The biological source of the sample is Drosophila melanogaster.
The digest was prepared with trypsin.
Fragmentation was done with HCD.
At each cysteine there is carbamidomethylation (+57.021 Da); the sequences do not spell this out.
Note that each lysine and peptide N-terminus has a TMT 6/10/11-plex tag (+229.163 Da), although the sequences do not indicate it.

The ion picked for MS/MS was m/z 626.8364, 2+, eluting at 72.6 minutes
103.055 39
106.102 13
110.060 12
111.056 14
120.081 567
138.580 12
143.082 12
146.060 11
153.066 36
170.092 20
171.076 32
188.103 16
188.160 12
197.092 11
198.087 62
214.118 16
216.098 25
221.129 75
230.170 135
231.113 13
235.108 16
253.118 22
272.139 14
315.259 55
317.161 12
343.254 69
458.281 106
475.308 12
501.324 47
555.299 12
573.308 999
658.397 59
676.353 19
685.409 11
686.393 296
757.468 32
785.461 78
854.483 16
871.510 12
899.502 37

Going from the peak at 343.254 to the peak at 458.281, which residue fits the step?
Delta = 115.027; match: aspartate (D) (residue mass 115.027).

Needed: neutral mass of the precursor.
1251.658 Da, calculated as (m/z − 1.00728) × 2.

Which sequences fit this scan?
1. IDDIVNTFS: very high, 99%

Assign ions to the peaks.
immonium F	120.081
int(NT-CO)	188.103
int(NT-H2O)	198.087
int(VN)	214.118
int(NT)	216.098
tag ion	230.170
y2-H2O+	235.108
y2+	253.118
a1+	315.259
b1+	343.254
b2+	458.281
b3-H2O+	555.299
b3+	573.308
a4+	658.397
b4+	686.393
a5+	757.468
b5+	785.461
a6+	871.510
b6+	899.502

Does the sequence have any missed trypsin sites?
No missed sites.

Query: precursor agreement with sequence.
Referenced to the computed m/z of 626.8348, the error is +2.6 ppm.